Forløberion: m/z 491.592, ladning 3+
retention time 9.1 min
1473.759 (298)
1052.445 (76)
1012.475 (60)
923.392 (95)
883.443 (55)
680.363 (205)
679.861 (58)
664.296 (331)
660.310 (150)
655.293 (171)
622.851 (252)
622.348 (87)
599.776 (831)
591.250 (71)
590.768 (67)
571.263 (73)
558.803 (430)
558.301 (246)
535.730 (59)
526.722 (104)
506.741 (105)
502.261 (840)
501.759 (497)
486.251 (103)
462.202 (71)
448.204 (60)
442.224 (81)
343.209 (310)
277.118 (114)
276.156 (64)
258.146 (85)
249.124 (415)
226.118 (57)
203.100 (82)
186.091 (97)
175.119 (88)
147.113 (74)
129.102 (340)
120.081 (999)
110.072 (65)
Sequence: NDKLPYRQDAPR
Estimated probability: 99%
Mods: none
Calculated monoisotopic mass: 1471.7532 Da
Explained intensity: 16%
Species: Sordaria macrospora
Precursor neutral mass: 1471.754 Da
Residues the ladder does not order: P5-D9, A10-P11
Ion assignments: 175.12: y1, 343.21: y3, 501.76: y8 2+, 558.30: y9 2+, 622.35: y10 2+, 679.86: y11 2+

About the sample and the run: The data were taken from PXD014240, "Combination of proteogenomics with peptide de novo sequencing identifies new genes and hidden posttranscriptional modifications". Species sampled: Sordaria macrospora. The digestion used trypsin.